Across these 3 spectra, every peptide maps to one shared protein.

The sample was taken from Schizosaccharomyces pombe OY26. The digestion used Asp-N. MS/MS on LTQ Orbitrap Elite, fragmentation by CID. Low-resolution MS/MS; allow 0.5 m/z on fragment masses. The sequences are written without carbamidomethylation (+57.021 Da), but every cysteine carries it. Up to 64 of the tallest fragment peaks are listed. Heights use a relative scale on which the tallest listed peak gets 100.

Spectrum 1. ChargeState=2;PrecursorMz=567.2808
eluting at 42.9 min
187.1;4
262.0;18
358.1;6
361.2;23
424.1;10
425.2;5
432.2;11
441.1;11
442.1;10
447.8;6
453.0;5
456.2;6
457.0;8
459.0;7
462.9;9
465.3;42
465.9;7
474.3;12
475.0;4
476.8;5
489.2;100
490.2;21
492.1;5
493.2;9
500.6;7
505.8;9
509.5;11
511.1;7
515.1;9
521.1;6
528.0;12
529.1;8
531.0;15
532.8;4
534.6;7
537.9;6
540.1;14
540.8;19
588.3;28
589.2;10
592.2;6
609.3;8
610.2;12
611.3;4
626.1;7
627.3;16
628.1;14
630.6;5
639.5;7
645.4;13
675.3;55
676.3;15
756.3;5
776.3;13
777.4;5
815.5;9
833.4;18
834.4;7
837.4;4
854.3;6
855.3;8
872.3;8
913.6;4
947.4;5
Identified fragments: 187.1 (b2+), 262.0 (y2+), 358.1 (b4+), 361.2 (y3+), 432.2 (y4+), 441.1 (b5-H2O+), 459.0 (b5+), 465.3 (y10-H2O++), 474.3 (y10++), 489.2 (y5+), 490.2 (y5+ 13C), 588.3 (y6+), 589.2 (y6+ 13C), 627.3 (b7-H2O+), 675.3 (y7+), 676.3 (y7+ 13C), 756.3 (b9-NH3+), 776.3 (y8+), 777.4 (y8+ 13C), 833.4 (y9+), 834.4 (y9+ 13C), 854.3 (b10-H2O+), 855.3 (b10-NH3+), 872.3 (b10+), 947.4 (y10+)
ID: DANGTSVGAVSR
Certainty: almost certain

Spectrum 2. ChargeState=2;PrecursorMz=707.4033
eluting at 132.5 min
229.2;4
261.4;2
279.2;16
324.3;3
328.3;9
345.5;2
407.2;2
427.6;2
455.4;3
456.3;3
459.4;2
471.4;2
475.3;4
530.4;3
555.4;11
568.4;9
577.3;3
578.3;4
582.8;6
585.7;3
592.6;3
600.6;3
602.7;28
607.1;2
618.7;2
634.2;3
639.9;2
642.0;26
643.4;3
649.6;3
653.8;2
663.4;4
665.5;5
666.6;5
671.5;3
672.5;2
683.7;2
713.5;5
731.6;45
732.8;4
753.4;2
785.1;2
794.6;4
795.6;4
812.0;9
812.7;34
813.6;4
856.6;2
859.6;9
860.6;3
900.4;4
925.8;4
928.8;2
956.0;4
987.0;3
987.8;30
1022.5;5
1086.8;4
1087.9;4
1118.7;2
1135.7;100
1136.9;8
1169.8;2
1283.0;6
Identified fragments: 229.2 (b2+), 279.2 (y2+), 328.3 (b3+), 555.4 (b5+), 602.7 (y5+), 665.5 (b7-H2O+), 666.6 (b7-NH3+), 713.5 (y6-H2O+), 731.6 (y6+), 732.8 (y6+ 13C), 794.6 (b8-H2O+), 812.7 (b8+), 813.6 (b8+ 13C), 859.6 (y8+), 860.6 (y8+ 13C), 987.8 (y9+), 1022.5 (b10+), 1086.8 (y10+), 1118.7 (b11-NH3+), 1135.7 (b11+), 1136.9 (b11+ 13C), 1283.0 (b12+)
ID: DLVVQGAEPLIFL
Certainty: almost certain

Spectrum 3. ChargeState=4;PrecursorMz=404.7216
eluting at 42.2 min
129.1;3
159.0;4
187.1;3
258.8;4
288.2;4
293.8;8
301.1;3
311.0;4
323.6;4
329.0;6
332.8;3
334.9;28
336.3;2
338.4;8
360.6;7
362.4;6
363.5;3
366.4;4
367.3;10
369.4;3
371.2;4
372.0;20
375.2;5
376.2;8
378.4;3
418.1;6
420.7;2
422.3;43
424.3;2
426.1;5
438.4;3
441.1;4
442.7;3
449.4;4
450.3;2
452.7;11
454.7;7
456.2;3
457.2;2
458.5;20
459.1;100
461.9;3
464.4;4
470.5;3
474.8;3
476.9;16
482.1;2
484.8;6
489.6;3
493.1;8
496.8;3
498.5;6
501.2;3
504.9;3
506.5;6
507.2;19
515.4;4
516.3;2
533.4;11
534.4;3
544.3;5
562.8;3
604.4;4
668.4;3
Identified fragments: 288.2 (y2+), 334.9 (y9+++), 375.2 (y3+), 458.5 (y12+++), 459.1 (b4+), 507.2 (b8++), 533.4 (y5+), 534.4 (y5+ 13C), 604.4 (y6+)
ID: DKNTRIFHAGTSIR
Certainty: almost certain

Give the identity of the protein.
Bifunctional purine biosynthetic protein ADE1 (ade1, P20772).

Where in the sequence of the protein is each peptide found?
DKNTRIFHAGTSIR (363-376), DLVVQGAEPLIFL (525-537), DANGTSVGAVSR (586-597).

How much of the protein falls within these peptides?
Sequence coverage is 5% (39 of 788 residues).